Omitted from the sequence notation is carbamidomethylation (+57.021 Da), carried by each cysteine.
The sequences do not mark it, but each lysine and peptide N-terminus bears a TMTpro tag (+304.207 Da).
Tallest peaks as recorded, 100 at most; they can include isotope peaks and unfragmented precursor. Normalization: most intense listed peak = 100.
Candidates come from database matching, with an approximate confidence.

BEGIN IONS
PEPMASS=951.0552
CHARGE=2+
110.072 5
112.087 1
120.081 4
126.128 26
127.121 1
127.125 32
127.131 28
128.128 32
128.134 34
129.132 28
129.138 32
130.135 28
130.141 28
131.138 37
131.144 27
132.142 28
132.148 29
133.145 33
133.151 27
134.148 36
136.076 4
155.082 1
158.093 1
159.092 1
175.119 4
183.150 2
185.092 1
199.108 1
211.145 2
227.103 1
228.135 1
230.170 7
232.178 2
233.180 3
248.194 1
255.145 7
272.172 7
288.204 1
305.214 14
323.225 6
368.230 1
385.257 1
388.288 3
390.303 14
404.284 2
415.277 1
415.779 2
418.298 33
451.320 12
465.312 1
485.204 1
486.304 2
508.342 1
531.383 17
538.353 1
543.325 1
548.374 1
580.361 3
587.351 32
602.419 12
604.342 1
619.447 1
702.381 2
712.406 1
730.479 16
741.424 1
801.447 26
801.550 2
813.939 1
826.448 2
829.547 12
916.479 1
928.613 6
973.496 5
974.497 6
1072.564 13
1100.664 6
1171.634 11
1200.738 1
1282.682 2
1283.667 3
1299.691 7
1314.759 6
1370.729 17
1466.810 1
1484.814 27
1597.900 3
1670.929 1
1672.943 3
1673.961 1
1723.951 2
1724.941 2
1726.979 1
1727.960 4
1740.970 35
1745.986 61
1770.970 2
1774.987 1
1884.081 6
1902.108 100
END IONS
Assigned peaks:
y_1: 175.119
y_2: 272.172
y_3: 385.257
y_4: 486.304
y_5: 587.351
y_6: 702.381
y_7: 801.447
y_8: 916.479
y_9: 973.496
y_10: 1072.564
y_11: 1171.634
y_12: 1299.691
y_13: 1370.729
b_1: 418.298
b_2: 531.383
b_3: 602.419
b_4: 730.479
b_5: 829.547
b_6: 928.613
b_8: 1100.664
b_10: 1314.759
b_14: 1726.979
y_1-NH3: 158.093
y_2-NH3: 255.145
y_3-NH3: 368.230
a_1: 390.303
a_5: 801.550
internal LP-CO: 183.150
internal LP: 211.145
internal QV: 228.135
imm. R-NH3: 112.087
intact tag: 305.214
reporter ion: 126.128
reporter ion: 127.121
reporter ion: 127.125
reporter ion: 127.131
reporter ion: 128.128
reporter ion: 128.134
reporter ion: 129.132
reporter ion: 129.138
reporter ion: 130.135
reporter ion: 130.141
reporter ion: 131.138
reporter ion: 131.144
reporter ion: 132.142
reporter ion: 132.148
reporter ion: 133.145
reporter ion: 133.151
reporter ion: 134.148
Candidate: ILAQVVGDVDTTLPR, firm, 99%
Modifications: only the fixed ones | Chemical formula: C78[13C]7H146N20[15N]2O26 | Share of listed intensity explained: 70% | Protein match: 116 kDa U5 small nuclear ribonucleoprotein component (EFTUD2, A0A9F2N6V5) | Position in protein: 380-394 | Taxon: Python bivittatus | Neutral mass: 1900.096 Da | Order not fixed by the main ion series: none

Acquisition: Biological source: Python bivittatus. Recorded for this sample: material: heart ventricle tissue; mixed: pooled feeding timepoints (TMT multiplex). Proteins were proteolysed with trypsin. Instrument of acquisition: Q Exactive HF-X. Processing: isotope clusters collapsed and converted to charge 1; other peaks left as measured.